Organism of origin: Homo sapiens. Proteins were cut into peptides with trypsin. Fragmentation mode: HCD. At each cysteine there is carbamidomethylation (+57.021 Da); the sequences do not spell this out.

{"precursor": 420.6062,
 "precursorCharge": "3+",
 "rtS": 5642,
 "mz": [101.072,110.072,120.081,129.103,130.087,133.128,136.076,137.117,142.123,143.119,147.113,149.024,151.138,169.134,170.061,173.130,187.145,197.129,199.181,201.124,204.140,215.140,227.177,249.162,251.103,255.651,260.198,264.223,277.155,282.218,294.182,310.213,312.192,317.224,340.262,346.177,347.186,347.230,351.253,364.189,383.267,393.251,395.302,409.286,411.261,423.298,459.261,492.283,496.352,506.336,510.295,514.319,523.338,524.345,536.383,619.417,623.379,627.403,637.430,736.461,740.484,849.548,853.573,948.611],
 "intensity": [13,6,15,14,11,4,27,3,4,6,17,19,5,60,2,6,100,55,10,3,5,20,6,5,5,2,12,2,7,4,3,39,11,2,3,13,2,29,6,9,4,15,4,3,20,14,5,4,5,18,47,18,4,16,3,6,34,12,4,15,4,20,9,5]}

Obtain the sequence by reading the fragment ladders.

With a charge of 3+, the precursor at m/z 420.6062 amounts to 1258.797 Da as a neutral molecule.

Here is the y series, read from the C-terminus and starting from water plus a proton (19.018):
y1 147.113: +128.095 = K
y2 260.198: +113.085 = L/I
y3 347.230: +87.032 = S
y4 510.295: +163.065 = Y
y5 623.379: +113.084 = L/I
y6 736.461: +113.082 = L/I
y7 849.548: +113.087 = L/I
y8 948.611: +99.063 = V
From the final y ion to the whole peptide (MH+): 311.19 = unidentified residues

b series, N-terminal end first, starting from the mass of a proton (1.007):
b2 215.140: +214.133 = a gap that may be L/I + T (this step gives no order)
b3 312.192: +97.052 = P
b4 411.261: +99.069 = V
b5 524.345: +113.084 = L/I
b6 637.430: +113.085 = L/I

So far the sequence reads [214.133 Da]PVLLLYSLK, with masses in place of the unread parts. Read L as L or I.

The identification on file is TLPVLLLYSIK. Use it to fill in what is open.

- TL: calculated 214.132, observed 214.133
The peptide's calculated mass is 1258.790 Da.

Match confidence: 0.99
Interpreted peaks: 147.113 = y1 | 260.198 = y2 | 347.230 = y3 | 510.295 = y4 | 255.651 = y4²⁺ | 623.379 = y5 | 736.461 = y6 | 849.548 = y7 | 948.611 = y8 | 523.338 = y9²⁺ | 215.140 = b2 | 312.192 = b3 | 411.261 = b4 | 524.345 = b5 | 637.430 = b6 | 129.103 = y1-H2O | 130.087 = y1-NH3 | 492.283 = y4-H2O | 197.129 = b2-H2O | 294.182 = b3-H2O | 393.251 = b4-H2O | 506.336 = b5-H2O | 619.417 = b6-H2O | 187.145 = a2 | 383.267 = a4 | 496.352 = a5 | 173.130 = internal-SI-CO | 199.181 = internal-LL-CO | 201.124 = internal-SI | 227.177 = internal-LL | 249.162 = internal-LY-CO | 251.103 = internal-YS | 277.155 = internal-LY | 310.213 = internal-LPV | 340.262 = internal-LLL | 346.177 = internal-LYS-H2O | 364.189 = internal-LYS | 423.298 = internal-LPVL | 536.383 = internal-PVLLL | 136.076 = Y immonium